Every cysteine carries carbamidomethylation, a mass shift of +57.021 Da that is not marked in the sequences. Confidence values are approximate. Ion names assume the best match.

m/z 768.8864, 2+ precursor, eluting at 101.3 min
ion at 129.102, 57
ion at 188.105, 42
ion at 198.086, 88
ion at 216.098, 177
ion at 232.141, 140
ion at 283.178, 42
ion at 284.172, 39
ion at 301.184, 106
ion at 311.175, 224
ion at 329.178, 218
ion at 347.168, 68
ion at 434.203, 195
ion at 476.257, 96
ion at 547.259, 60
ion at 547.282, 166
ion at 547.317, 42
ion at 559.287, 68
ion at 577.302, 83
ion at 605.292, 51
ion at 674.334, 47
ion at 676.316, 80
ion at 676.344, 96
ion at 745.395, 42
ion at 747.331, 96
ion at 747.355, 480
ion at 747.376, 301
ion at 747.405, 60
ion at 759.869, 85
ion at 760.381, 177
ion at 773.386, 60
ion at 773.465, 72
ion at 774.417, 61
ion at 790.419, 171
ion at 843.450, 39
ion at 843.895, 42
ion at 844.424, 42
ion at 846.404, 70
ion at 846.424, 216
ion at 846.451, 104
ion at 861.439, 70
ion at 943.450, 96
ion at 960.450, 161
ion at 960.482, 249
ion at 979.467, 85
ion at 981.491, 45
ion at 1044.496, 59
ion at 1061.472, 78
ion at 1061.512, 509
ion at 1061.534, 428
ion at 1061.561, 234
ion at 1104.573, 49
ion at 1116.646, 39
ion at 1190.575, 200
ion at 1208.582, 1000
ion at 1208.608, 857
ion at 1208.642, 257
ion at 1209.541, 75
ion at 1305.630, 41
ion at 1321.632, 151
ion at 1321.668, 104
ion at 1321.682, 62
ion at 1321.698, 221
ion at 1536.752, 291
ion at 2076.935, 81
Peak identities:
y11 1208.58
y10 1061.51
y7 747.36
prec 1536.75
y9 960.48
b3-H2O 311.18
b3 329.18
y8 846.42
y11-H2O 1190.58
y4 434.20
b2 216.10
prec-NH3^2+ 760.38
b7 790.42
y5 547.28
y2 232.14
a3 301.18
y12 1321.67
b4 476.26
y9-NH3 943.45
b2-H2O 198.09
prec-H2O^2+ 759.87
b5 577.30
y6 676.32
b8 861.44
y3 347.17
b5-H2O 559.29
b7-NH3 773.39
y10-NH3 1044.50
a2 188.11
b8-NH3 844.42
b12 1305.63
b8-H2O 843.45
Best match: NTIFTNVAELSDGR (very strong)
Precursor error: +0.2 ppm | Intensity explained: 58% | Cleavages seen: 11 of 13 | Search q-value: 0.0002

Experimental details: Derived from Fasciola hepatica. Extracellular vesicles from 5 h adult worm excretory-secretory culture, concentrated by gravity flow dialysis (1000 kDa) and 0.2 µm filtered; in-solution trypsin digestion, C18 stage tip, nanoLC-ESI-MS/MS on Orbitrap Fusion, Mascot/Scaffold search. Protease used: trypsin.